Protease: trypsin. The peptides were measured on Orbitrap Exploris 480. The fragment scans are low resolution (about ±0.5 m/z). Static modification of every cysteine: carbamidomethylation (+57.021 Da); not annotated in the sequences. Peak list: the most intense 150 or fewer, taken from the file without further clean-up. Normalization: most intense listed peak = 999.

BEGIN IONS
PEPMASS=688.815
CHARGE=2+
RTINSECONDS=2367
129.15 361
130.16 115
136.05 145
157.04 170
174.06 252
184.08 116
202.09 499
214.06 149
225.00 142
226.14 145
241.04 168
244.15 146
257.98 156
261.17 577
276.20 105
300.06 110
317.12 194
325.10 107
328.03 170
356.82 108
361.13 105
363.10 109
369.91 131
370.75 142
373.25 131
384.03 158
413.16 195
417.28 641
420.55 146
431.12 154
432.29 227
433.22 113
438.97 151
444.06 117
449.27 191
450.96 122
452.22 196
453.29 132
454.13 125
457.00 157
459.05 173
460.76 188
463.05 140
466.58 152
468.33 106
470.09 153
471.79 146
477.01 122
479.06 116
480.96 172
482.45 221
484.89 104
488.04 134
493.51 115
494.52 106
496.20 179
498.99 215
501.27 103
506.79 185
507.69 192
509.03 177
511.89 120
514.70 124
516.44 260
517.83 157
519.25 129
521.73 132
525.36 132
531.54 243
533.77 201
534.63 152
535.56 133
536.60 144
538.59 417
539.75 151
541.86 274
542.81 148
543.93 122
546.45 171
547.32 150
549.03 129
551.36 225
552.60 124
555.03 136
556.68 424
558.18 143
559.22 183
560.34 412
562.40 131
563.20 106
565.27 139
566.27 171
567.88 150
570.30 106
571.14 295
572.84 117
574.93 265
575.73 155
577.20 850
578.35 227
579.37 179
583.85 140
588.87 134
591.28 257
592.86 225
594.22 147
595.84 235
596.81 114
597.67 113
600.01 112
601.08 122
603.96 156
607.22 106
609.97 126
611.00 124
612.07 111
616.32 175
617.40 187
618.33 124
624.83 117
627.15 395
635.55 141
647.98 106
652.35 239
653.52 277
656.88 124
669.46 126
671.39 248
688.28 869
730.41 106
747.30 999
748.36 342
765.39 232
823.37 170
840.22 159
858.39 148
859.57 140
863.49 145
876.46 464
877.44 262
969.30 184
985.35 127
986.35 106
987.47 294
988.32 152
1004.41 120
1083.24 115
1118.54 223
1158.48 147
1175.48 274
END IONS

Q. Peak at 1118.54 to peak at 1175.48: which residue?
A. The separation is 56.94, consistent with glycine (G) at residue mass 57.02.

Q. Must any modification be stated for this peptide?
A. No, none.

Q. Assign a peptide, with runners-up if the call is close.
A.
- NSGNQEGICGVNK (very high)

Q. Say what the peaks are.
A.
- 747.30: y7
- 577.20: y5
- 417.28: y4
- 261.17: y2
- 202.09: b2
- 876.46: y8
- 129.15: y1-H2O
- 748.36: y7 isotope
- 1175.48: y11
- 877.44: y8 isotope
- 174.06: a2
- 578.35: y5 isotope
- 1118.54: y10
- 244.15: y2-NH3
- 373.25: b4
- 1004.41: y9
- 184.08: b2-H2O
- 501.27: b5

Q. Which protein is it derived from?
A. Cysteine protease (A0A3Q7GBL5), residues 318 to 330.

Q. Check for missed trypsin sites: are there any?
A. Zero.

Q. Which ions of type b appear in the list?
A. b2, b4 and b5.

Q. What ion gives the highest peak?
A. The m/z 747.30 peak is y7, meaning the last 7 residues (GICGVNK), charge 1+.